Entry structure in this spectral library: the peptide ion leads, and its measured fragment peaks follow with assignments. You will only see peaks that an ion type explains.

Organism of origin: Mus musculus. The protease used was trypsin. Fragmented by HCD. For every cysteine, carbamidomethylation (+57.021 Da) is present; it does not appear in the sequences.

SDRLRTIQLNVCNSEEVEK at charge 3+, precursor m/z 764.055
102.0553 : 412 immonium E; 129.1023 : 851 y1-H2O; 130.0864 : 444 y1-NH3; 147.1129 : 619 y1; 258.1450 : 525 y2-H2O; 259.0924 : 60 int. EE;
276.1551 : 383 y2; 375.2234 : 220 y3; 485.7740 : 71 b8 2+; 504.2676 : 69 y4; 599.3381 : 264 b10 2+; 648.8723 : 110 b11 2+;
785.9068 : 73 b13 2+; 829.4212 : 118 b14 2+; 893.9456 : 701 b15 2+; 958.4689 : 1000 b16 2+; 1008.0031 : 88 b17 2+
Confidence in the match: secure

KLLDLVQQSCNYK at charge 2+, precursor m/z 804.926
101.0713 : 27 immonium Q; 101.1079 : 32 a1; 129.1025 : 1000 y1-H2O; 130.0866 : 191 y1-NH3; 133.0431 : 46 immonium C(cam); 136.0759 : 242 immonium Y;
147.1131 : 269 y1; 201.1234 : 92 int. LD-CO; 224.1759 : 108 b2-H2O; 228.1345 : 35 int. VQ; 229.1185 : 53 int. LD; 242.1865 : 52 b2;
257.1241 : 37 int. QQ; 275.0807 : 33 int. CN; 310.1758 : 104 y2; 337.2614 : 36 b3-H2O; 342.2022 : 165 int. LLD; 355.2700 : 59 b3;
407.1937 : 30 y3-NH3; 424.2191 : 123 y3; 441.2685 : 33 int. LDLV; 470.2975 : 105 b4; 565.3752 : 27 b5-H2O; 567.2212 : 30 y4-NH3;
583.3795 : 44 b5; 584.2497 : 102 y4; 671.2808 : 182 y5; 682.4501 : 102 b6; 782.3149 : 37 y6-NH3; 799.3369 : 48 y6;
910.3719 : 109 y7-NH3; 927.3953 : 57 y7; 1026.4670 : 137 y8; 1139.5522 : 97 y9; 1367.6595 : 35 y11
Confidence in the match: secure

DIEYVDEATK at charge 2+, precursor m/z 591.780
102.0555 : 66 immonium E; 129.1025 : 95 y1-H2O; 130.0864 : 50 y1-NH3; 136.0758 : 153 immonium Y; 147.1130 : 77 y1; 173.0919 : 12 int. AT;
201.0874 : 14 int. EA; 201.1236 : 1000 a2; 215.1030 : 16 int. VD; 229.1183 : 153 b2; 235.1444 : 18 int. YV-CO; 245.0773 : 72 int. DE;
248.1604 : 85 y2; 263.1385 : 16 int. YV; 265.1175 : 12 int. EY-CO; 293.1130 : 26 int. EY; 316.1141 : 53 int. DEA; 319.1970 : 88 y3;
344.1466 : 16 int. VDE; 358.1612 : 48 b3; 415.1822 : 13 int. VDEA; 430.2296 : 39 y4-H2O; 448.2401 : 72 y4; 545.2563 : 13 y5-H2O;
563.2659 : 123 y5; 662.3343 : 53 y6; 825.4011 : 96 y7; 954.4399 : 67 y8
Confidence in the match: secure